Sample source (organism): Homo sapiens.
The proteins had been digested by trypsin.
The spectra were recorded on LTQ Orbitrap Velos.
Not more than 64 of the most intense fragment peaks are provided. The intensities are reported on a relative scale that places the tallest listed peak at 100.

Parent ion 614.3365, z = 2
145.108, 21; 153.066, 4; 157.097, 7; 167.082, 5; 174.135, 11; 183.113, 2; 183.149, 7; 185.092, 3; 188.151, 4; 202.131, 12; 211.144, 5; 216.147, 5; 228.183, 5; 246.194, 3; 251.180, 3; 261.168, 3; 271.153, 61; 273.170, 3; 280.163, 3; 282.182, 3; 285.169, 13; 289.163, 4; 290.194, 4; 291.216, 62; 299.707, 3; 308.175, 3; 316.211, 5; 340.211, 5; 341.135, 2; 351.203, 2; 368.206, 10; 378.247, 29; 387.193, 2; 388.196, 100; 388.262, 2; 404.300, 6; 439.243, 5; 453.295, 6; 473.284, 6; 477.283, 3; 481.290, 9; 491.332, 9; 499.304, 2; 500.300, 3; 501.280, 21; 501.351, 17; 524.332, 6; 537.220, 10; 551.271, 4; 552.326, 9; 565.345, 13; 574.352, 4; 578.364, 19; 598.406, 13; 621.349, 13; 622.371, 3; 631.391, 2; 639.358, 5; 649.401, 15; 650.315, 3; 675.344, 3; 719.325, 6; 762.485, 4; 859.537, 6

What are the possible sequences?
#1 (+144.10)-GS(+79.97)PLASISK(+144.10), probability 90%

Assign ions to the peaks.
{"intact tag": 145.108, "a1": 174.135, "internal PL-CO": 183.149, "b1": 202.131, "internal PL": 211.144, "b2-H3PO4": 271.153, "internal PLA": 282.182, "y1": 291.216, "a2": 341.135, "b3-H3PO4": 368.206, "y2": 378.247, "b4-H3PO4": 481.290, "y3": 491.332, "b5-H3PO4": 552.326, "prec-H3PO4++": 565.345, "y4": 578.364, "y5-H2O": 631.391, "b6-H3PO4": 639.358, "y5": 649.401, "b6-H2O": 719.325, "y6": 762.485, "y7": 859.537}

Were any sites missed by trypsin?
There are none.

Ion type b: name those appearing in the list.
b1.